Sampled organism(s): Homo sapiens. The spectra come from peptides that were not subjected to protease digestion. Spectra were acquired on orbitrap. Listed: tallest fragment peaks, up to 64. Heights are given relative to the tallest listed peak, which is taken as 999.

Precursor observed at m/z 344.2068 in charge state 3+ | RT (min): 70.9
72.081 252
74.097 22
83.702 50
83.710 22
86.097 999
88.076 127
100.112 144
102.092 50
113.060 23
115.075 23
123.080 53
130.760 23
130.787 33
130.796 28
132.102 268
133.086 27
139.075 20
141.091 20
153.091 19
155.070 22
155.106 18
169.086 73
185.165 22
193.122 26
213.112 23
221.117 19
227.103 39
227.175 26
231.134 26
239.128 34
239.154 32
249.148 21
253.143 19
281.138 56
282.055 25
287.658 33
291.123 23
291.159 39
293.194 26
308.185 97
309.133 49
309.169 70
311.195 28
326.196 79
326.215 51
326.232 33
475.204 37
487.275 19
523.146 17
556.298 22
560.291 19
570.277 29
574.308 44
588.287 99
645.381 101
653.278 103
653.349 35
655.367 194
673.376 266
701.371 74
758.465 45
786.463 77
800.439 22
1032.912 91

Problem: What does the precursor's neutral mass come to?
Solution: Applying (m/z − 1.00728) × 3 yields 1029.599 Da.

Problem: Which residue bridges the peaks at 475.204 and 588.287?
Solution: The peaks are 113.083 apart, matching leucine or isoleucine (L/I) with residue mass 113.084.

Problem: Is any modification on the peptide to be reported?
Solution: The answer is no.

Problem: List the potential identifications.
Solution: EHAHLIVVL
Reliability: 0.98

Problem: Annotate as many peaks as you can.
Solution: 132.102 y1 | 475.204 b4 | 588.287 b5 | 701.371 b6 | 800.439 b7 | 570.277 b5-H2O | 560.291 a5 | 673.376 a6 | 72.081 immonium V | 86.097 immonium L/I

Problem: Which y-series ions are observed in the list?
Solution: y1.

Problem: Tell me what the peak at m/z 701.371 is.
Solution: Identity of m/z 701.371: b6 - the first 6 residues (EHAHLI), charge 1+.